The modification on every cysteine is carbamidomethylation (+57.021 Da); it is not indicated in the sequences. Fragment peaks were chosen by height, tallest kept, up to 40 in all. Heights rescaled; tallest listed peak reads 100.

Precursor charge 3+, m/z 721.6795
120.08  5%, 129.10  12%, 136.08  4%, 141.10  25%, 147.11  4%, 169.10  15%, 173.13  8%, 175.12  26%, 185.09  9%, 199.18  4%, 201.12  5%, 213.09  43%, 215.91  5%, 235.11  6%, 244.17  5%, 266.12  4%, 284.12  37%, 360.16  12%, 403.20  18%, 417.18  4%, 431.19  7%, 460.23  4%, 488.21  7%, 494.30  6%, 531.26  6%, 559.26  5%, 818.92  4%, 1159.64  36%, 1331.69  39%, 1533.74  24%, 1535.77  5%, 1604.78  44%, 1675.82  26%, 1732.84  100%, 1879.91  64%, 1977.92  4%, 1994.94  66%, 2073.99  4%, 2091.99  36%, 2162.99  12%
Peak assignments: 175.12 y1, 494.30 y8^2, 1159.64 y10, 1331.69 y12, 1533.74 y14, 1604.78 y15, 1675.82 y16, 1732.84 y17, 1879.91 y18, 1994.94 y19, 2091.99 y20, 169.10 b2, 284.12 b3, 431.19 b4, 488.21 b5, 559.26 b6, 1977.92 y19-17, 2073.99 y20-18, 266.12 b3-18, 141.10 a2, 403.20 a4, 531.26 a6, 185.09 int. PD-28, 213.09 int. PD, 360.16 int. PDF, 417.18 int. PDFG, 120.08 immonium F
Proposed sequence: APDFGAASDGDGDRNMIIGKR, probability 99%
Elemental formula: C89H143N29O32S
Calculated monoisotopic mass: 2162.0175 Da
Error: -0.4 ppm
Explained intensity: 90%
Source protein: phosphoglucomutase (alpha-D-glucose-1,6-bisphosphate-dependent) (LOC100838190, A0A0Q3JDL9)
Taxon: Brachypodium distachyon
Precursor neutral mass: 2162.017 Da

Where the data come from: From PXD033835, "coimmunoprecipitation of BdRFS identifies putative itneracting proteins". Derived from Brachypodium distachyon. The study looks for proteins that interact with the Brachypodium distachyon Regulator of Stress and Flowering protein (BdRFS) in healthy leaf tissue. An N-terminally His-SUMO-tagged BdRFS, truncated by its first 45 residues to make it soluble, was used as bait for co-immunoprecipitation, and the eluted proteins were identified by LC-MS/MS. Sample details: material: leaf; health: healthy; extract: co-immunoprecipitation eluate, in-gel trypsin digest. Proteins were cut into peptides with trypsin. These spectra were measured on Q Exactive HF. The peak lists were processed by MaxQuant, which moves fragments of known charge to their 1+ m/z.